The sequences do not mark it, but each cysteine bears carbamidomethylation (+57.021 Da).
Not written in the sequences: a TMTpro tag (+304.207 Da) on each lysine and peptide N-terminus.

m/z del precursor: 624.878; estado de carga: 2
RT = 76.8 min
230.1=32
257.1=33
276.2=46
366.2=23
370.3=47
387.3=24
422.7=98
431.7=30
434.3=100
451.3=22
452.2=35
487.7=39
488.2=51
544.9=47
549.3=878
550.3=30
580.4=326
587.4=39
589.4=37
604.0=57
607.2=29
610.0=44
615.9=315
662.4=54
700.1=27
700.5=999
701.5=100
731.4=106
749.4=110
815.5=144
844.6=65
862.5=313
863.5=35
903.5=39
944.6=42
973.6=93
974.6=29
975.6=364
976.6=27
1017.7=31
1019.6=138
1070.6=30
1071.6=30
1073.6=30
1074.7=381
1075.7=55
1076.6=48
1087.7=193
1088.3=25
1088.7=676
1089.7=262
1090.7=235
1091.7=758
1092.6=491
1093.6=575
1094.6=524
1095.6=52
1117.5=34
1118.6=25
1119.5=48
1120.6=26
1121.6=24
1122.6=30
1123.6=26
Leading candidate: EDLSLLVR
Conf.: 99%
Alternatives: -
Modified residues: only the fixed ones
Elemental formula: C49[13C]7H98N12[15N]2O17
Explained intensity: 44%
Backbone bonds with an ion: 7 of 7
Protein's organism: Streptomyces formicae
Neutral mass: 1247.741 Da
Residues whose order the peaks leave open: none
Fragment ions:
y_2-NH3	257.1
y_3-NH3	370.3
y_3	387.3
b_1	434.3
b_2	549.3
b_2 isotope	550.3
y_5	587.4
p-H2O++	615.9
b_3	662.4
y_6	700.5
y_6 isotope	701.5
b_4-H2O	731.4
b_4	749.4
y_7	815.5
b_5-H2O	844.6
b_5	862.5
b_5 isotope	863.5
b_6	975.6
b_6 isotope	976.6
b_7	1074.7
b_7 isotope	1075.7

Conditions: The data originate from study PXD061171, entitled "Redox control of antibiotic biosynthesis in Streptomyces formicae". Derived from Streptomyces formicae. Recorded for this sample: material: whole-cell biomass; medium: SFM agar; time: 5 days growth. Proteolytic enzyme: trypsin. Instrument used: Orbitrap Eclipse. Fragmentation used: CID. Fragments were measured at unit resolution, so match them within 0.5 m/z.